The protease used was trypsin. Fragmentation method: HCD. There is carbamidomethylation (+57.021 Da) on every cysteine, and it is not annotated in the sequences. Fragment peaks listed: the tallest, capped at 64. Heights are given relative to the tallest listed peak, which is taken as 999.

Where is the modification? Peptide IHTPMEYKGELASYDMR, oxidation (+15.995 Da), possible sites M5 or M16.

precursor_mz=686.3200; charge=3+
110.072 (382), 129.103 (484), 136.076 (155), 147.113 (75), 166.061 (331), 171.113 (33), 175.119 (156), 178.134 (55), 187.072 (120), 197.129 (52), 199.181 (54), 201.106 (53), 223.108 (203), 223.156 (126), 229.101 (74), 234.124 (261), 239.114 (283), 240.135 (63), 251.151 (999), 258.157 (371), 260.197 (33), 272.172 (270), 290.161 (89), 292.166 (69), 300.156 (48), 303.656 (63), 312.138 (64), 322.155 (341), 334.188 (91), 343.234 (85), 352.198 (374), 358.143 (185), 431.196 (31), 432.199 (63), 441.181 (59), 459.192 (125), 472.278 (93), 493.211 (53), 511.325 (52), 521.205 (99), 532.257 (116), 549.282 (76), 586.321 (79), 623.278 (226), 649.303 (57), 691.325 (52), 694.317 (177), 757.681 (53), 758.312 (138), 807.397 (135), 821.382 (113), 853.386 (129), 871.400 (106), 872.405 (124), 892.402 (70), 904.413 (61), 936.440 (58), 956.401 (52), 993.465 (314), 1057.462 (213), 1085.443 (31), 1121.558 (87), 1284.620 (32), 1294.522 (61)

The modified residue is M16: IHTPMEYKGELASYDM[+15.9949]R. y2 at 322.155, y6 at 758.312 and y9 at 1057.462 can be explained by M16 but not by M5.

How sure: 99%
Peak labels: 110.072: imm(H); 136.076: imm(Y); 175.119: y1; 223.156: a2; 251.151: b2; 258.157: y2-CH4SO; 300.156: GEL internal; 322.155: y2; 334.188: b3-H2O; 352.198: b3; 358.143: PME internal; 459.192: TPME internal; 521.205: PMEY internal; 623.278: y5-CH4SO; 649.303: PMEYK internal; 691.325: b6-H2O; 694.317: y6-CH4SO; 758.312: y6; 807.397: y7-CH4SO; 821.382: y14-CH4SO(2+); 853.386: y14(2+); 871.400: y7; 872.405: b7; 936.440: y8-CH4SO; 993.465: y9-CH4SO; 1057.462: y9; 1121.558: y10-CH4SO; 1284.620: y11-CH4SO